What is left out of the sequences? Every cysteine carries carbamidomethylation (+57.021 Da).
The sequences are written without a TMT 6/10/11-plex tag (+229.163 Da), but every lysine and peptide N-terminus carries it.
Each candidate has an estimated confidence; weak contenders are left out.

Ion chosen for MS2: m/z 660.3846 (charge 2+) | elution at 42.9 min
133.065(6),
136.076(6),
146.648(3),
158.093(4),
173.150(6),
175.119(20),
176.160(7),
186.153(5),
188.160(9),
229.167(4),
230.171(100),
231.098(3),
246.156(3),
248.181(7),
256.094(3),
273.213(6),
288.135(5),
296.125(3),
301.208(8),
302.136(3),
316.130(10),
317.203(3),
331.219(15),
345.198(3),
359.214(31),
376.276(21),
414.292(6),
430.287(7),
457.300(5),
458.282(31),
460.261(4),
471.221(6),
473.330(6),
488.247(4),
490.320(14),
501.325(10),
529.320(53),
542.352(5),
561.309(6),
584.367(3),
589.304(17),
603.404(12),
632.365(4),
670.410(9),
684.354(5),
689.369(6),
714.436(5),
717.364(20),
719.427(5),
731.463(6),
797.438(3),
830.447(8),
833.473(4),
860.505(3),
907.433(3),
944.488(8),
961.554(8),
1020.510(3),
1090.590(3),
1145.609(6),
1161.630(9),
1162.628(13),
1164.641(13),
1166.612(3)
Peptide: ETEQLNK
Assignment confidence: 0.50
Also possible: ETEQINK [0.50]
The I/L forms fit the peaks equally well.
Observed mass: 1318.755 Da
Annotated peaks under the best match:
- tag ion, 230.17
- a1, 331.22
- b1, 359.21
- y1, 376.28
- b2, 460.26
- y2, 490.32
- a3, 561.31
- b3, 589.30
- y3, 603.40
- a4, 689.37
- y4-NH3, 714.44
- b4, 717.36
- y4, 731.46
- b5, 830.45
- y5, 860.51
- b6, 944.49
- y6, 961.55

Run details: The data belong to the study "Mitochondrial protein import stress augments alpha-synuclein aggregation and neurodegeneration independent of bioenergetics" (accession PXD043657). Sample organism: Mus musculus. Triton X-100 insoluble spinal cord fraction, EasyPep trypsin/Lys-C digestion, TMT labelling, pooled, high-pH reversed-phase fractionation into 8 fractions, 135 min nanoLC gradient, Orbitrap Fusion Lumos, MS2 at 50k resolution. Sample details: material: spinal cord, Triton X-100 insoluble fraction; extract: 0.5% Triton X-100 insoluble fraction. Peptides were produced with trypsin as the protease. The data come from Orbitrap Fusion Lumos.